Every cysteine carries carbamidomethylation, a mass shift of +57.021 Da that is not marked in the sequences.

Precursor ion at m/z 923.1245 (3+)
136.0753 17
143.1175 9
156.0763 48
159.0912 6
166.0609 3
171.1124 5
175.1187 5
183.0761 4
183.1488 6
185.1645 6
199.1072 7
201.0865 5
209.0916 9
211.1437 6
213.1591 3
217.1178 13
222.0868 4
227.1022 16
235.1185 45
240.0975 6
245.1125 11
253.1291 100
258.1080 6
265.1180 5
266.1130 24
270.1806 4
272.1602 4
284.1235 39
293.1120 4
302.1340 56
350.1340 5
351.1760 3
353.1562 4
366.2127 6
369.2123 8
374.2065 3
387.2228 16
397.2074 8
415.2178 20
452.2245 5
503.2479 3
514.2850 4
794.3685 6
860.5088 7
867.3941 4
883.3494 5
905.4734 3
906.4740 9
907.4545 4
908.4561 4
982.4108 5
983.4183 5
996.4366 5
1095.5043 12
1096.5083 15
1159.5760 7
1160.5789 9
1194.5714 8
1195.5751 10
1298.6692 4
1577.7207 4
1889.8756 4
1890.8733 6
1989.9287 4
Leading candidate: (+42.01)-TTGIVLDSGDGVTHNVPIYEGYALPH (probable)
Mods: acetylation on the N-terminus; Calculated mass: 2766.3501 Da; Explained intensity: 70%; Precursor neutral mass: 2766.352 Da
Labelled peaks:
136.0753 → Y immonium
143.1175 → internal GI-CO
156.0763 → y1
171.1124 → internal GI
183.1488 → internal PI-CO
185.1645 → internal IV-CO
211.1437 → internal PI
213.1591 → internal IV
217.1178 → a2
227.1022 → b2-H2O
235.1185 → y2-H2O
245.1125 → b2
253.1291 → y2
265.1180 → internal YE-CO
270.1806 → internal GIV
272.1602 → internal TGI
284.1235 → b3-H2O
293.1120 → internal YE
302.1340 → b3
350.1340 → internal YEG
351.1760 → internal HNV
353.1562 → internal THN
366.2127 → y3
374.2065 → internal PIY
387.2228 → a4
397.2074 → b4-H2O
415.2178 → b4
452.2245 → internal VTHN
503.2479 → internal PIYE
514.2850 → b5
1159.5760 → y10
1160.5789 → y10 isotope

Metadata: Source organism: Homo sapiens. Sample details: clinical group: histologically normal; time: fetal; material: heart; extract: SDS-PAGE gel protein fractionation; method: gel fractionation, LTQ Orbitrap Velos; fraction: 17. The technique used to fragment the peptides was HCD.